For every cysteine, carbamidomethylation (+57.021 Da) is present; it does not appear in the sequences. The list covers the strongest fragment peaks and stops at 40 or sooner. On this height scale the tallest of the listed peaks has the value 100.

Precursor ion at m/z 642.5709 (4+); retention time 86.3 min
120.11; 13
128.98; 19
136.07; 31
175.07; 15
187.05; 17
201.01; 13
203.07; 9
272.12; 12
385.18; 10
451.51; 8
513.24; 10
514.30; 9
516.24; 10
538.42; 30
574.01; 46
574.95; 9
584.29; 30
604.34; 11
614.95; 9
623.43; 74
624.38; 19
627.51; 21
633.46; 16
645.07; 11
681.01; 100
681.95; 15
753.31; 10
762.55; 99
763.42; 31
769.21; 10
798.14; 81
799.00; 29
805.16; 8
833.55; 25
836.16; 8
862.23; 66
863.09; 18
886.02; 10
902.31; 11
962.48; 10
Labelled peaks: 175.07 [y1 +R], 513.24 [y5], 584.29 [y6 +A], 538.42 [y10++], 574.01 [y11++ +A], 623.43 [y12++ +V], 681.01 [y13++ +D], 762.55 [y14++ +Y], 798.14 [y15++ +A], 833.55 [y16++ +A], 862.23 [y17++ +G], 203.07 [b2 +MA], 516.24 [b5 +SLL], 902.31 [b9], 604.34 [b12++ +AAY], 272.12 [b3-H2O], 385.18 [b4-H2O], 136.07 [imm. Y]
Rank 1: MASLLEAEGAAYDVAGYRDAPAGLR
How sure: high
Could also be: nothing close
Modified residues: none; Monoisotopic mass: 2566.2486 Da; Share of listed intensity explained: 68%; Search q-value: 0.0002; Order taken from the database: M1-A2, S3-L5, E6-E8, G16-D19, P21-L24

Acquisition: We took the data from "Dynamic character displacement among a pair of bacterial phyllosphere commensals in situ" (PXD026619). Species listed for the study: Rhizobium sp. Leaf68 and Sphingomonas sp. Leaf257. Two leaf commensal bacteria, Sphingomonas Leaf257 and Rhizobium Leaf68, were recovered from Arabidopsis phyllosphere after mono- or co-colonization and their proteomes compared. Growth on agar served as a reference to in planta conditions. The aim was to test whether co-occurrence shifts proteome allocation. Digestion of the proteins employed trypsin. Fragmentation by HCD; spectra measured on Orbitrap Fusion. Low-resolution MS/MS; allow 0.5 m/z on fragment masses.